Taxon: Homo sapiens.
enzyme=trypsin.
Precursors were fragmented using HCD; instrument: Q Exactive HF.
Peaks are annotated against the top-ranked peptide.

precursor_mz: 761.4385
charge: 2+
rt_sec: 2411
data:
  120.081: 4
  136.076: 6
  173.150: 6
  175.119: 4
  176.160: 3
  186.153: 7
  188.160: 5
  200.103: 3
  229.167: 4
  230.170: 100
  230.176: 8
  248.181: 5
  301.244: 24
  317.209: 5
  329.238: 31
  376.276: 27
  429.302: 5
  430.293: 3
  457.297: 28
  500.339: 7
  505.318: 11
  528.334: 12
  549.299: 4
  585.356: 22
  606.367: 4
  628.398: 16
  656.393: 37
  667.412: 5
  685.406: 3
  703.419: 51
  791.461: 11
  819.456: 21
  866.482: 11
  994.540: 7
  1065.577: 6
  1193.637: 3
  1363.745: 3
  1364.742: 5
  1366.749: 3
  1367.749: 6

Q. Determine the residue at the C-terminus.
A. Lysine, K.

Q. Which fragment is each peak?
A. 376.276 [y1], 505.318 [y2], 606.367 [y3], 703.419 [y4], 866.482 [y5], 994.540 [y7], 1065.577 [y8], 1193.637 [y9], 329.238 [b1], 457.297 [b2], 528.334 [b3], 585.356 [b4], 656.393 [b5], 819.456 [b6], 685.406 [y4-H2O], 301.244 [a1], 429.302 [a2], 500.339 [a3], 628.398 [a5], 791.461 [a6], 200.103 [int. QA], 136.076 [immonium Y], 230.170 [cleaved tag]

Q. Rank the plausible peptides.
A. [+229.1629]-VQAGAYPTEK[+229.1629]
Estimated confidence: almost certain, 99%
Also possible: none close

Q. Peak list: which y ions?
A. y1, y2, y3, y4, y5, y7, y8 and y9.